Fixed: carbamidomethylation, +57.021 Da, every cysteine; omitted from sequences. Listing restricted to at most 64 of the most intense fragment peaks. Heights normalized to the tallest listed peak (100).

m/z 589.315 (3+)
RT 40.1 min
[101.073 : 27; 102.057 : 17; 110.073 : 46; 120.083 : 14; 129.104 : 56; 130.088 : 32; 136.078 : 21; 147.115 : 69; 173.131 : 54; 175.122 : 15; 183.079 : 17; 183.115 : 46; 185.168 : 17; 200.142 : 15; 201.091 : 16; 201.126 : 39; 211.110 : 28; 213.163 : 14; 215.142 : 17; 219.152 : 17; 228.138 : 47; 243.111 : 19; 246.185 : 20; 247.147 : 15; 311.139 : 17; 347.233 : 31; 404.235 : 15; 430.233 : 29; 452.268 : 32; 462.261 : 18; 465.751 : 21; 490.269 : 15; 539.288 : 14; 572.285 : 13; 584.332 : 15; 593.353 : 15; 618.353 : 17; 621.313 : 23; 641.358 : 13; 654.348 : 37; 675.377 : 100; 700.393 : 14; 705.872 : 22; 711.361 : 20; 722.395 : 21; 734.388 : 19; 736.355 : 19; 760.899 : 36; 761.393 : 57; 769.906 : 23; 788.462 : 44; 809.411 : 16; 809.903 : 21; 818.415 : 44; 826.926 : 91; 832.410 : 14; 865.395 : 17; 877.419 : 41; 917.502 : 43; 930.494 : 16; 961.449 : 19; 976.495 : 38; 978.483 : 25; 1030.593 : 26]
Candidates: {"INQENHLEIGGVDTVK": "near certain, 99%"}
Matched intensity: 64% | Bond coverage: 14 of 15 | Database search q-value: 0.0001 | Protein: Diaminopimelate decarboxylase (lysA, A0AAW9KA19) | Taxon: Carnobacterium maltaromaticum
Assigned peaks: 101.073 = immonium Q | 102.057 = immonium E | 110.073 = immonium H | 129.104 = y1-18 | 130.088 = y1-17 | 147.115 = y1 | 173.131 = internal TV-28 | 183.115 = internal TV-18 | 200.142 = a2 | 201.126 = internal TV | 211.110 = b2-17 | 228.138 = b2 | 243.111 = internal NQ | 246.185 = y2 | 347.233 = y3 | 462.261 = y4 | 584.332 = y11^2+ | 618.353 = y6 | 641.358 = y12^2+ | 675.377 = y7 | 705.872 = y13^2+ | 760.899 = y14-18^2+ | 761.393 = y14-17^2+ | 769.906 = y14^2+ | 788.462 = y8 | 818.415 = y15-17^2+ | 826.926 = y15^2+ | 832.410 = b7-17 | 917.502 = y9 | 961.449 = b8-17 | 978.483 = b8 | 1030.593 = y10

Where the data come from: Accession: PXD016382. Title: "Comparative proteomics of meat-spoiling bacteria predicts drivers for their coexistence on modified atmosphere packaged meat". The sample: material: bacterial cells; medium: meat simulation medium; time: exponential growth phase. Peptides were generated by digestion with trypsin. Mass spectrometer: Q Exactive HF-X. Fragmentation method: HCD.